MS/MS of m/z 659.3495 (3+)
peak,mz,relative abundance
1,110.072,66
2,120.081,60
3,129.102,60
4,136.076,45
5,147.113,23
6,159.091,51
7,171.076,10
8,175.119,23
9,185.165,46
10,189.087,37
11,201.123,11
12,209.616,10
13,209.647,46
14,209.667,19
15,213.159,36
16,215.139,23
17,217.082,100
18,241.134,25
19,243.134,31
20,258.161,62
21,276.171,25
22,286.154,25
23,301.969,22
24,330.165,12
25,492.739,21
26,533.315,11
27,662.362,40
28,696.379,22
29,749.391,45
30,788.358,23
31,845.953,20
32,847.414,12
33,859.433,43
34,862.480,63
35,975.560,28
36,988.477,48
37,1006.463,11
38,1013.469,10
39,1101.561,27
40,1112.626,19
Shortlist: {"WVDNHLVHLLSPNIYR": "high"}
Modified residues: none; Formula: C92H138N26O23; Precursor mass error: -8.2 ppm; Matched intensity: 40%; Measured neutral mass: 1975.027 Da; Stretches of unproven order: W1-V2, D3-V7, P12-Y15
Peak labels:
mz,ion
110.072,imm H
862.480,y7
258.161,a2
159.091,imm W
136.076,imm Y
749.391,y6
662.362,y5
975.560,y8
286.154,b2
175.119,y1
492.739,b8-NH3^2
845.953,y14^2
1112.626,y9
847.414,b7-NH3
Apparently also in the isolation window: SEIEYYAMLAK [z=2] - y1 147.113, b2 217.082, b3 330.165, y5 533.315, y6 696.379, y7 859.433, y8 988.477, y9 1101.561

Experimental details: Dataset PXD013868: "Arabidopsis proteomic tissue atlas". Source species: Arabidopsis thaliana. Atlas of the proteome and phosphoproteome of 30 tissues of Arabidopsis thaliana Col-0, with protein complex profiling by size-exclusion chromatography in leaf, flower and root, and a seed protein chase experiment with cycloheximide or MG132 over 8 to 24 h. Each sample was deeply fractionated offline, so runs are fractions of samples. Sample conditions: strain: Columbia-0; genotype: wild type. The digestion used trypsin. Spectra from Q Exactive HF, fragmentation method HCD.